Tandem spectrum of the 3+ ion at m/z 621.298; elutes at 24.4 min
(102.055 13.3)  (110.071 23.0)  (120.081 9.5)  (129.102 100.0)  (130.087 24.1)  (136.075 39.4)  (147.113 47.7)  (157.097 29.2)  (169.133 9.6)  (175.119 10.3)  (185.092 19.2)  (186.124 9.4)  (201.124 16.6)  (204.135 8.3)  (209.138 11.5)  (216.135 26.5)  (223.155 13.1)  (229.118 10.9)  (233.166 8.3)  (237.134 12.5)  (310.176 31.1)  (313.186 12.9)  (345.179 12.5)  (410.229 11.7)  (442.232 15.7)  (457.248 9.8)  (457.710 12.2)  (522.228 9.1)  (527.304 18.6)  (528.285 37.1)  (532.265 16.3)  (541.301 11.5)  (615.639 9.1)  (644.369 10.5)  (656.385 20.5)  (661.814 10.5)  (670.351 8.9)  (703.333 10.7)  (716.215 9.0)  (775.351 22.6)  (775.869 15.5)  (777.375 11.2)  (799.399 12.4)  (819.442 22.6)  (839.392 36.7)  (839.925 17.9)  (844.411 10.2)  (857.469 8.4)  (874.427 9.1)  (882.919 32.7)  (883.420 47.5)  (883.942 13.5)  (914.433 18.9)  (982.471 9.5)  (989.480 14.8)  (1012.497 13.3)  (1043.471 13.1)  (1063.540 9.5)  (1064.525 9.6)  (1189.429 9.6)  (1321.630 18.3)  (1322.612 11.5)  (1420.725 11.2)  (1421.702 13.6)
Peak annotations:
147.113 y1
310.176 y2
457.248 y3
528.285 y4
656.385 y5
819.442 y6
410.229 y6++
532.265 y8++
775.351 y12++
839.392 y13++
882.919 y14++
185.092 b2
313.186 b3
157.097 b3++
442.232 b4
541.301 b5
670.351 b6
799.399 b7
457.710 b8++
1043.471 b9
522.228 b9++
703.333 b12++
129.102 y1-H2O
130.087 y1-NH3
201.124 EV-CO internal
216.135 SK internal
229.118 EV internal
345.179 SKE internal
102.055 immonium E
120.081 immonium F
136.075 immonium Y
883.420 y14++ iso1
Putative IDs: {"PSKEVEEDEYKAFYK": "high"}
Theoretical neutral mass: 1860.8782 Da
Share of listed intensity explained: 66%
Cleavages seen: 14 of 14
Protein match: Endoplasmin (HSP90B1, P14625)
Protein positions: 346-360
Species: Homo sapiens
Precursor neutral mass: 1860.872 Da
Order not shown by the fragments: none

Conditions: The biological material was derived from Homo sapiens. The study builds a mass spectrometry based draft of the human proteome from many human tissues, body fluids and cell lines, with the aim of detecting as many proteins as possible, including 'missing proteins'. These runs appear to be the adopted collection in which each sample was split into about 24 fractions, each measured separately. Cleavage enzyme: trypsin. These are HCD spectra.